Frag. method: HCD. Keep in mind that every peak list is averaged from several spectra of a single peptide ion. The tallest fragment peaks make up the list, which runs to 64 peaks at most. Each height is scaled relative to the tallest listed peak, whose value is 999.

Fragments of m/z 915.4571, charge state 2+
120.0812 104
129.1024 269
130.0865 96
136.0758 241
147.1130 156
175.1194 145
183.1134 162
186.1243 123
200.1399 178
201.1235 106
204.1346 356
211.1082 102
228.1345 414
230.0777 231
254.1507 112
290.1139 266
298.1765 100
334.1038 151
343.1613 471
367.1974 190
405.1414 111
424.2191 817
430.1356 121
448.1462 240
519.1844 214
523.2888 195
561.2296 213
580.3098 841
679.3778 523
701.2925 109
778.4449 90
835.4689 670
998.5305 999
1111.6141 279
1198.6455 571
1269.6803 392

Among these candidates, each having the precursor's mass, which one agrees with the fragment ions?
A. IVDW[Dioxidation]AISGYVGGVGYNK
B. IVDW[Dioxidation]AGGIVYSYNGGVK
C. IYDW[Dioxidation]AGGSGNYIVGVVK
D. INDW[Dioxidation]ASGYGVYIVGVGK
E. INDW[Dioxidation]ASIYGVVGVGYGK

E
Totals of matched b and y ions: 3 for A, 1 for B, 1 for C, 8 for D and 16 for E.

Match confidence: high, 99%
Peak identities:
998.53  y10
580.31  y6
424.22  y4
835.47  y9
1198.65  y12
679.38  y7
343.16  b3
228.13  b2
1269.68  y13
204.13  y2
1111.61  y11
129.10  y1-H2O
290.11  internal W[Dioxidation]A
136.08  Imm-Y
448.15  internal NDW[Dioxidation]
230.08  internal ND
519.18  internal NDW[Dioxidation]A
561.23  b4
523.29  y5
367.20  y3
200.14  a2
183.11  internal SI-H2O
147.11  y1
334.10  internal DW[Dioxidation]
186.12  y2-H2O
405.14  internal DW[Dioxidation]A
701.29  b6-H2O
201.12  internal SI
211.11  b2-NH3
130.09  y1-NH3
778.44  y8